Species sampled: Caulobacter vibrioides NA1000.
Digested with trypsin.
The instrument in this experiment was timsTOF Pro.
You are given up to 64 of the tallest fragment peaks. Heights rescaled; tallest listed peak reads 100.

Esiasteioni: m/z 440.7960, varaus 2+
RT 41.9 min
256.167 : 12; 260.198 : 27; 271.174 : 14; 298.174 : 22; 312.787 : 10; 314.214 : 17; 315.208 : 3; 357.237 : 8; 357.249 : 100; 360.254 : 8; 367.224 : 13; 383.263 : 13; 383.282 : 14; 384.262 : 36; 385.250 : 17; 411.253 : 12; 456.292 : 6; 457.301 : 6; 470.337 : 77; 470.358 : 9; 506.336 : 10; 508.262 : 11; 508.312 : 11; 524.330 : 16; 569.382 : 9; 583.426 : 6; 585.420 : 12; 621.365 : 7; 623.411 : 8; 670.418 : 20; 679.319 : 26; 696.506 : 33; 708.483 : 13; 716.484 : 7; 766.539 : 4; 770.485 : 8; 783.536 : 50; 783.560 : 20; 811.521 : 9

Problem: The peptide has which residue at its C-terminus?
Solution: Lysine, i.e. K.

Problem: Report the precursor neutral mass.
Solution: Neutral mass = 2 × (m/z − 1.00728) = 879.577 Da.

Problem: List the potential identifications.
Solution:
1. PSILIPLK (very high, 99%)

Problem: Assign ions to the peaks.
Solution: 260.198 y2, 298.174 b3, 357.249 y3, 383.263 y7-H2O^2, 411.253 b4, 470.337 y4, 506.336 b5-H2O, 583.426 y5, 696.506 y6, 716.484 b7-H2O, 783.536 y7

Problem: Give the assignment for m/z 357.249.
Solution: At m/z 357.249: y3, corresponding to the last 3 residues (PLK), charge 1+.